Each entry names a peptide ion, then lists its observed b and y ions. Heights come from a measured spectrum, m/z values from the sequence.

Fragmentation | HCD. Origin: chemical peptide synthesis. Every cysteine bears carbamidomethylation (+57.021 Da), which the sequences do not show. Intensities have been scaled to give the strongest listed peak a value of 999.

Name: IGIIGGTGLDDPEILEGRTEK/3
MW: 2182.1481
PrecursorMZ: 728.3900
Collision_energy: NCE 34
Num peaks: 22
147.113 227 y1
171.113 249 b2
284.197 540 b3
397.281 41 b4
416.730 35 y7 2+
473.272 47 y8 2+
586.320 310 y10 2+
590.326 208 y5
643.833 47 y11 2+
701.346 90 y12 2+
719.368 255 y6
786.399 154 y14 2+
832.452 418 y7
836.923 87 y15 2+
865.434 148 y16 2+
893.945 404 y17 2+
945.536 162 y8
950.487 227 y18 2+
1074.579 68 y9
1171.632 999 y10
1286.659 186 y11
1401.686 173 y12

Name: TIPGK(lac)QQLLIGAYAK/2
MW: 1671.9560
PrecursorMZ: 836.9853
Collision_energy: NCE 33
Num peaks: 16
147.113 141 y1
215.139 76 b2
218.150 169 y2
381.213 147 y3
452.250 37 y4
509.272 345 y5
622.356 185 y6
652.882 42 y11 2+
729.919 999 y13 2+
735.440 198 y7
848.524 139 y8
976.583 174 y9
1104.641 163 y10
1304.757 41 y11
1361.779 120 y12
1458.832 218 y13

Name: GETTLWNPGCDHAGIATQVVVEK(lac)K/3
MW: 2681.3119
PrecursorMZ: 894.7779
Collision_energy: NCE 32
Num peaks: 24
147.113 622 y1
187.071 921 b2
288.119 359 b3
347.229 637 y2
476.271 394 y3
502.251 388 b5
575.340 999 y4
622.366 26 y11 2+
674.408 140 y5
684.786 33 b12 2+
688.330 199 b6
726.414 212 y13 2+
773.477 354 y6
783.928 26 y14 2+
802.373 133 b7
892.454 127 y16 2+
901.535 131 y7
998.002 41 y18 2+
1002.583 25 y8
1073.620 139 y9
1186.704 52 y10
1243.726 132 y11
1314.763 150 y12
1451.822 163 y13

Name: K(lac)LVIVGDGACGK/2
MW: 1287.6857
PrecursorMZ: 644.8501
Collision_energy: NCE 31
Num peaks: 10
147.113 50 y1
204.134 83 y2
314.207 846 b2
332.640 8 y7 2+
413.276 999 b3
492.223 70 y5
526.360 147 b4
625.428 24 b5
664.272 86 y7
925.535 3 b9

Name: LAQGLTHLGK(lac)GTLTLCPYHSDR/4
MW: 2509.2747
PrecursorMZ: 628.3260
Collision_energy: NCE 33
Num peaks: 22
175.119 152 y1
185.128 214 b2
257.622 33 y4 2+
290.146 20 y2
313.187 47 b3
339.154 17 y5 2+
370.208 12 b4
377.178 121 y3
387.680 218 y6 2+
446.256 11 b9 2+
514.237 143 y4
559.607 9 y14 3+
597.302 39 y15 3+
625.349 9 b12 2+
677.300 71 y5
710.338 9 y12 2+
721.399 23 b7
733.372 11 y19 3+
774.353 999 y6
834.483 14 b8
1148.642 7 b11
1249.690 19 b12

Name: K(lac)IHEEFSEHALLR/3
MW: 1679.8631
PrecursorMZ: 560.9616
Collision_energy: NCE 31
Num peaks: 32
175.119 999 y1
288.203 79 y2
290.658 7 b4 2+
305.195 213 y5 2+
355.179 51 b5 2+
369.716 15 y6 2+
401.287 99 y3
413.233 82 y7 2+
428.714 18 b6 2+
451.266 78 b3
472.324 277 y4
486.767 94 y8 2+
551.288 42 y9 2+
580.309 18 b4
605.280 86 b9 2+
609.383 129 y5
615.809 67 y10 2+
640.799 16 b10 2+
684.339 428 y11 2+
697.341 45 b11 2+
709.352 39 b5
738.426 31 y6
740.881 24 y12 2+
753.883 6 b12 2+
825.458 41 y7
856.420 47 b6
943.452 23 b7
972.526 25 y8
1072.495 61 b8
1101.569 31 y9
1209.553 2 b9
1230.611 60 y10